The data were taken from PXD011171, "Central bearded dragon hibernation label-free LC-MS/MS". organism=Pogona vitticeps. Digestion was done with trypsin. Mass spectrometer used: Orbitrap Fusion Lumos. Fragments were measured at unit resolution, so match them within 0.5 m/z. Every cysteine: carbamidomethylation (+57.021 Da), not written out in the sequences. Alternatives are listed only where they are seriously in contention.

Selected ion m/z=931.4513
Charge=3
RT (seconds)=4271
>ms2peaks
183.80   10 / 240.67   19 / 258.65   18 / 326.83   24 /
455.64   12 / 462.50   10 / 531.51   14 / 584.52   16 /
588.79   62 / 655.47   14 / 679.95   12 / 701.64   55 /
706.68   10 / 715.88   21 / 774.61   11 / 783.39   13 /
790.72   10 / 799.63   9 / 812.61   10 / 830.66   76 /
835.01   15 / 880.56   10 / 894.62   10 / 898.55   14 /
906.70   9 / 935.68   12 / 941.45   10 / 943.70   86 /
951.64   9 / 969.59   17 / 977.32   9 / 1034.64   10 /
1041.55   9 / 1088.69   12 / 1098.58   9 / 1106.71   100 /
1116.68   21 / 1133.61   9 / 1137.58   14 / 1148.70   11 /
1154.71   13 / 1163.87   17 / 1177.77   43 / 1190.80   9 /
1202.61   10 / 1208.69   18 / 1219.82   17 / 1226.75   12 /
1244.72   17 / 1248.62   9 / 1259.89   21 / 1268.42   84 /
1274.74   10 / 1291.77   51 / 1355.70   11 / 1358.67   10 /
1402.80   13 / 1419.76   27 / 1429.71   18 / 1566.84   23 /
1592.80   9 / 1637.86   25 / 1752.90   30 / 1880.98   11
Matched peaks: 531.51 y5 | 701.64 y7 | 830.66 y8 | 943.70 y9 | 1106.71 y10 | 1177.77 y11 | 1291.77 y12 | 1419.76 y13 | 1566.84 y14 | 1637.86 y15 | 1752.90 y16 | 1880.98 y17 | 941.45 y17^2 | 1219.82 y22^2 | 1268.42 y23^2 | 1226.75 b11 | 812.61 y8-18 | 1088.69 y10-18 | 1274.74 y12-17 | 1402.80 y13-17 | 894.62 b8-18 | 1137.58 b10-18 | 1208.69 b11-18 | 1355.70 b12-18 | 799.63 b14-18^2 | 835.01 b15-18^2
Candidate peptides: {"EQPLDEEAKDAFQNAYLELGGLGER": "99%"}
Mods: none
Molecular formula: C121H186N32O44
Monoisotopic mass: 2791.3301 Da
Precursor error: +0.7 ppm
Share of listed intensity explained: 59%
Bond coverage: 14 of 24
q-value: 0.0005
Order taken from the database: E1-Q2, L4-A8, L19-G20, G21-R25